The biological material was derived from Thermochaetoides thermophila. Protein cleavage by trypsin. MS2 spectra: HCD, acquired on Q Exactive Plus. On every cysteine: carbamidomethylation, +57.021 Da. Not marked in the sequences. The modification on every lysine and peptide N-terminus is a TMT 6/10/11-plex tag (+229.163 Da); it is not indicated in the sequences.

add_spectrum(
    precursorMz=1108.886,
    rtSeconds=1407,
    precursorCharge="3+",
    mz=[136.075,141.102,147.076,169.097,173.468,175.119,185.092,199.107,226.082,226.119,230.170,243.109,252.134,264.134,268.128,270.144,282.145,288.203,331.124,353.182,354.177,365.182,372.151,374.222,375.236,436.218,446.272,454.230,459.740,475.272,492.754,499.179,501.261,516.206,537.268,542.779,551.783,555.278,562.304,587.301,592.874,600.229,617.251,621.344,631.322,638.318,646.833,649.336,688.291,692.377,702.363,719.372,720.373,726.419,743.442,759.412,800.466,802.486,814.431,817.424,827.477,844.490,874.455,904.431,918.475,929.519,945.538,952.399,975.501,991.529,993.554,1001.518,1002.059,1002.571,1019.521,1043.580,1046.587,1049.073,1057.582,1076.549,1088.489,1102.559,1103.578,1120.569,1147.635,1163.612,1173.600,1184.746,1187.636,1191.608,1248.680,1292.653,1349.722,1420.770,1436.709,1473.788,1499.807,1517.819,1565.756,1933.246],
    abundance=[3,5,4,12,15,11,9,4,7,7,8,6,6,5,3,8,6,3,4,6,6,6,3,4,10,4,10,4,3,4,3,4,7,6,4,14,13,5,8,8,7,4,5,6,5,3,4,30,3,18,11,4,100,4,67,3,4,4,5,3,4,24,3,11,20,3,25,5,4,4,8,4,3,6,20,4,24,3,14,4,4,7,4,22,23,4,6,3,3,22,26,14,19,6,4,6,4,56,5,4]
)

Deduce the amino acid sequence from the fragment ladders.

In neutral form, the 3+ precursor at m/z 1108.886 has a mass of 3323.636 Da.

Starting from water plus a proton (19.018), the y series reads from the C-terminus:
y1 175.119: +156.101 = R
y2 288.203: +113.084 = L/I
y3 375.236: +87.033 = S
y4 446.272: +71.036 = A
y ion 743.442: +297.170 = an unassigned stretch
y ion 844.490: +101.048 = T
y ion 945.538: +101.048 = T
y ion 1046.587: +101.049 = T
y ion 1147.635: +101.048 = T
y ion 1248.680: +101.045 = T
y ion 1349.722: +101.042 = T
y ion 1420.770: +71.048 = A
y ion 1517.819: +97.049 = P
Delta mass, final y ion to intact peptide (MH+): 1806.82 = an unassigned stretch

For the b series, read from the N-terminus and start from a proton (1.007):
b2 374.222: +373.215 = possibly G + S, after taking off the terminal +229.16
b3 475.272: +101.050 = T
b4 562.304: +87.032 = S
b5 649.336: +87.032 = S
b6 720.373: +71.037 = A
b7 817.424: +97.051 = P
b8 918.475: +101.051 = T
b9 1019.521: +101.046 = T
b10 1120.569: +101.048 = T
b11 1191.608: +71.039 = A
b12 1292.653: +101.045 = T
b14 1436.709: +144.056 = possibly G + S
b15 1565.756: +129.047 = E

The complement of y 1517.819 lies 242.08 from b 1565.756: an unassigned stretch

What the steps support is [373.215 Da]TSSAPTTTAT[144.056 Da]E[242.08 Da]PATTTTTT[297.170 Da]ASLR; they leave the rest open. Each L may be isoleucine.

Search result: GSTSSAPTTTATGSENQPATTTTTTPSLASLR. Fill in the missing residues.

Gap 373.215 -> (tmt)-GS (373.216)
Gap 144.056 -> GS (144.053)
Gap 242.08 -> NQ (242.102)
Gap 297.170 -> PSL (297.169)
The peptide's calculated mass is 3323.653 Da.

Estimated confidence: fairly confident, 90%
Annotated peaks: int(AP-CO) (141.102); int(AP) (169.097); y1 (175.119); int(PS) (185.092); int(PT) (199.107); int(QP) (226.119); tag ion (230.170); int(NQ) (243.109); int(APT-H2O) (252.134); int(APT) (270.144); y2 (288.203); int(SEN) (331.124); int(ENQ) (372.151); b2 (374.222); y3 (375.236); y4 (446.272); b3 (475.272); b4 (562.304); a5 (621.344); b5-H2O (631.322); b5 (649.336); a6 (692.377); b6-H2O (702.363); b6 (720.373); y7-NH3 (726.419); y7 (743.442); y15 2+ (759.412); y16-H2O 2+ (814.431); b7 (817.424); y8 (844.490); b8 (918.475); y9 (945.538); a9 (991.529); b9-H2O (1001.518); b9 (1019.521); y10 (1046.587); b10-H2O (1102.559); b10 (1120.569); y11 (1147.635); a11 (1163.612); b11-H2O (1173.600); b11 (1191.608); y12 (1248.680); b12 (1292.653); y13 (1349.722); y14 (1420.770); b14 (1436.709); y15-H2O (1499.807); y15 (1517.819); b15 (1565.756)